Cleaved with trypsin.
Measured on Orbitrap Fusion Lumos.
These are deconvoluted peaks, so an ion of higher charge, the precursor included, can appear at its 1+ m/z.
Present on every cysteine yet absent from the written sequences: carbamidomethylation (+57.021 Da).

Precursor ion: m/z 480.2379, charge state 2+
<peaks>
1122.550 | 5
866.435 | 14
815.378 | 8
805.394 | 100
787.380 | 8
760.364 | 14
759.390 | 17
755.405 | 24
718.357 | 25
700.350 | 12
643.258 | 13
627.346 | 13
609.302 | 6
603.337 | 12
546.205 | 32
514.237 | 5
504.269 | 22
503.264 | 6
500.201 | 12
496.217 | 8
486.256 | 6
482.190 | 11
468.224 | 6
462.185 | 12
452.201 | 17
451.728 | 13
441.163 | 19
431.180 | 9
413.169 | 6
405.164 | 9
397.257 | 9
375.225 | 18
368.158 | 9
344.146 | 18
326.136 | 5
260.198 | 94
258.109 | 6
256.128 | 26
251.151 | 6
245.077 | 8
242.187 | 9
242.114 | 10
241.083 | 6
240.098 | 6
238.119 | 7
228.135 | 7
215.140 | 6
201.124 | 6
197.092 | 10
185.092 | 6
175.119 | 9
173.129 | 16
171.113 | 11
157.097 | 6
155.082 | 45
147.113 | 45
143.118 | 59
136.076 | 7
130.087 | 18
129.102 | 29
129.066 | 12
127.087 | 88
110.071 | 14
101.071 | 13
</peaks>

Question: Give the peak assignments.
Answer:
127.09 a2
129.10 y1-H2O
130.09 y1-NH3
147.11 y1
155.08 b2
157.10 int PS-CO
185.09 int PS
242.11 b3
242.19 y2-H2O
245.08 int ED
260.20 y2
326.14 int S[+27.9949]VE-H2O
344.15 int S[+27.9949]VE
375.23 y3
431.18 int SS[+27.9949]VE
451.73 y8 2+
486.26 y4-H2O
504.27 y4
603.34 y5
643.26 int PSS[+27.9949]VED
700.35 y6-H2O
718.36 y6
787.38 y7-H2O
805.39 y7

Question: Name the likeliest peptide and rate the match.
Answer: GPSS[+27.9949]VEDIK
Chance of being right: 90%

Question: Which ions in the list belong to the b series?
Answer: b2 and b3.

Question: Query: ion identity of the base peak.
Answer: m/z 805.394 corresponds to y7, i.e. the last 7 residues (SSVEDIK), charge 1+.